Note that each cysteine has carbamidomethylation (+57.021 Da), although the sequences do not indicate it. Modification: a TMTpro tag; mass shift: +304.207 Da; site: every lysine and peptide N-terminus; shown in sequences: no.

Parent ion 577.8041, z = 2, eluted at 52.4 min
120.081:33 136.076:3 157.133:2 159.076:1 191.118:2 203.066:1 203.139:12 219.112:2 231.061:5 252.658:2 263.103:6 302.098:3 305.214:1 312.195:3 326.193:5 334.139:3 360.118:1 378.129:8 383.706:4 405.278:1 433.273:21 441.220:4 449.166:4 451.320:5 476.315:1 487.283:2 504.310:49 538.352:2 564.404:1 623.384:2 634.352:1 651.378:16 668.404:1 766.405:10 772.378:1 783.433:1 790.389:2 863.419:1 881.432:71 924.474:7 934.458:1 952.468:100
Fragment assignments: y2 203.139; b1 433.273; b2 504.310; b3 651.378; b4 766.405; b5 881.432; b6 952.468; b2-NH3 487.283; b3-NH3 634.352; b5-H2O 863.419; b6-H2O 934.458; a1 405.278; a2 476.315; a3 623.384; a6 924.474; internal AF-CO 191.118; internal DD-CO 203.066; internal AF 219.112; internal DD 231.061; internal FD 263.103; internal DDA 302.098; internal AFD 334.139; internal FDD 378.129; internal AFDD 449.166; imm F 120.081; whole tag 305.214
Shortlist:
* QAFDDAIA: 99%
Chemical formula: C45[13C]7H80N10[15N]2O17; Monoisotopic mass: 1153.5940 Da; Explained intensity: 90%; Cleavages seen: 6 of 7; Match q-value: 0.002; Observed mass: 1153.594 Da; Stretches of unproven order: I7-A8

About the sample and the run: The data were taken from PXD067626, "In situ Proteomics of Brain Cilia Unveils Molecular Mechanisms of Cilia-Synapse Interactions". This one is from Mus musculus. Enzyme used for proteolysis: trypsin. Fragmentation method: HCD.